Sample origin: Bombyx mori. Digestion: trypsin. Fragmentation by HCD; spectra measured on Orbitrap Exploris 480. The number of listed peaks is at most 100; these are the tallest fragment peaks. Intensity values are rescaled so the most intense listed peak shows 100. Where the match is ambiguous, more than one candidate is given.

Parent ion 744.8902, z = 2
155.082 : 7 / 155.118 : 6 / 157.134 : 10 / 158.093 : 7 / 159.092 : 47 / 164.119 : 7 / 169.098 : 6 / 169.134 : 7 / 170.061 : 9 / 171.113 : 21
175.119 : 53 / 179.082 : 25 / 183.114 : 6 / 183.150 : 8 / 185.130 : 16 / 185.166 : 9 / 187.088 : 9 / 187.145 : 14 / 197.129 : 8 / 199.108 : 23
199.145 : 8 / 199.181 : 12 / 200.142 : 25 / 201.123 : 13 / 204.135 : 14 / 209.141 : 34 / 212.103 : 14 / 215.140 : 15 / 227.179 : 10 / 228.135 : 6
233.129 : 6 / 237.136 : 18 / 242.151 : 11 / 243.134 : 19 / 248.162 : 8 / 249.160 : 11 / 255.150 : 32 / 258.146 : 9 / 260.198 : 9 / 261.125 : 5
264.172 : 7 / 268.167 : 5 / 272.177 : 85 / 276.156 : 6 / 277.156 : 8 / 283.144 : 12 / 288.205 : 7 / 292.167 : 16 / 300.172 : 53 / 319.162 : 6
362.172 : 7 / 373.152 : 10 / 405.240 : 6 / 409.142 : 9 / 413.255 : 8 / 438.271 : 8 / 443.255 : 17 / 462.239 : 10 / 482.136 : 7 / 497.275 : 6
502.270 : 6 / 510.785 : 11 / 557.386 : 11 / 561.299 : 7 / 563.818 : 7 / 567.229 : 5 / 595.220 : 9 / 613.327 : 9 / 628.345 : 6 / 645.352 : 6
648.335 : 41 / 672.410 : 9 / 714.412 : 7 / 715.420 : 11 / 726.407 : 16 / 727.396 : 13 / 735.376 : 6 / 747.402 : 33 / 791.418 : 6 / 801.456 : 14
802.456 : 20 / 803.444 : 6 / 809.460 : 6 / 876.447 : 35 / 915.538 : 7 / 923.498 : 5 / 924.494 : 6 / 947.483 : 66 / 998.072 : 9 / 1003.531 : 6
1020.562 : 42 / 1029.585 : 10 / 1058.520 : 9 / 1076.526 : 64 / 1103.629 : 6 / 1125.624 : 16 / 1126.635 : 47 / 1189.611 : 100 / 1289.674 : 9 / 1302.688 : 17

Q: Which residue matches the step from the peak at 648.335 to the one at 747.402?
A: The gap comes to 99.067. The residue that fits is valine (V), residue mass 99.068.

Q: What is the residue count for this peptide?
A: 13 residues.

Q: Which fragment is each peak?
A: 175.119 is y1 | 561.299 is y5 | 648.335 is y6 | 747.402 is y7 | 876.447 is y8 | 947.483 is y9 | 1076.526 is y10 | 1189.611 is y11 | 1302.688 is y12 | 300.172 is b2 | 413.255 is b3 | 158.093 is y1-NH3 | 1058.520 is y10-H2O | 272.177 is a2 | 215.140 is int. LE-CO | 243.134 is int. LE | 258.146 is int. VSA | 159.092 is immonium W

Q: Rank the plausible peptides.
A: WLLEAEVSVSAER
Certainty: 0.99

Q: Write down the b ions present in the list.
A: b2 and b3.

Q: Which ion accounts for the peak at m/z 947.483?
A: The peak at m/z 947.483 is the ion y9, which here means the last 9 residues (AEVSVSAER), charge 1+.

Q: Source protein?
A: Reticulon-like protein (A0A8R2M013), residues 299 to 311 (shared; other genes: 6).